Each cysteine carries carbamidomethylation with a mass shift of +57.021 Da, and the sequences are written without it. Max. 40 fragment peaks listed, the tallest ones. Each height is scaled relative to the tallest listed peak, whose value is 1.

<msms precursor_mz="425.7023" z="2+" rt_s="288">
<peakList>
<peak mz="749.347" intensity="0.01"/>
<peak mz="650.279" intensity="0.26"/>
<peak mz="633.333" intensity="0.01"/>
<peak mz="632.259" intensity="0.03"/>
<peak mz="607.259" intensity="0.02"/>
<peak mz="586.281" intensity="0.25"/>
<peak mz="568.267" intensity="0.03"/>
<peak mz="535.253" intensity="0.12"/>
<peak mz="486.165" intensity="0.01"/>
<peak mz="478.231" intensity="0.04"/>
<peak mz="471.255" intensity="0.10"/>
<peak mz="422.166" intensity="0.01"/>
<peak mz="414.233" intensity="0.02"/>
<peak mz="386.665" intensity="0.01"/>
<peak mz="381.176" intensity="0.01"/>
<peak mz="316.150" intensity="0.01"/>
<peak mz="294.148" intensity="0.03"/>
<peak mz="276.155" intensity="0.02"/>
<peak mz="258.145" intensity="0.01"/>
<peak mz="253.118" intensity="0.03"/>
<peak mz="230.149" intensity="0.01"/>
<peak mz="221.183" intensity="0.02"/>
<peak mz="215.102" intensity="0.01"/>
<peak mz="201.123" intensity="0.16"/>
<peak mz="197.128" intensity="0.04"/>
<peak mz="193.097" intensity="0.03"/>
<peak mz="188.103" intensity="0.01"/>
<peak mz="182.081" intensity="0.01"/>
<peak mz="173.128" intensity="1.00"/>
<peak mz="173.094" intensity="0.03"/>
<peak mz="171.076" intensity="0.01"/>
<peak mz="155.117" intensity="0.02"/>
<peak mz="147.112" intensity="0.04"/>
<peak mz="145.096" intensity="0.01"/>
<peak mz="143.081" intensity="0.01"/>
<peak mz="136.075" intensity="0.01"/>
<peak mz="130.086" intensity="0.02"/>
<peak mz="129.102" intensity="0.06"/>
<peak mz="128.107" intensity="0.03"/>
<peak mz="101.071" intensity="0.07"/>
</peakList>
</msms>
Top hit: TVDGPSM[Oxidation]K
Confidence: almost certain
Alternatives: none
Modifications: oxidation on M7
Molecular formula: C34H59N9O14S
Calculated mass: 849.3902 Da
Precursor error: -0.2 ppm
Matched intensity: 82%
Peak annotations:
mz,ion
147.112,y1
294.148,y2
381.176,y3
478.231,y4
535.253,y5
650.279,y6
749.347,y7
201.123,b2
316.150,b3
129.102,y1-H2O
130.086,y1-NH3
230.149,y2-CH4SO
414.233,y4-CH4SO
471.255,y5-CH4SO
586.281,y6-CH4SO
173.128,a2
215.102,int. VD

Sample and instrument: Organism(s): Arabidopsis thaliana. Sample conditions: material: anthers; time: flower stage 12-15; genotype: QQS overexpression (35S:QQS-Flag); extract: anti-FLAG immunoprecipitation. The proteins were cleaved with trypsin. Precursors were fragmented using HCD; instrument: LTQ.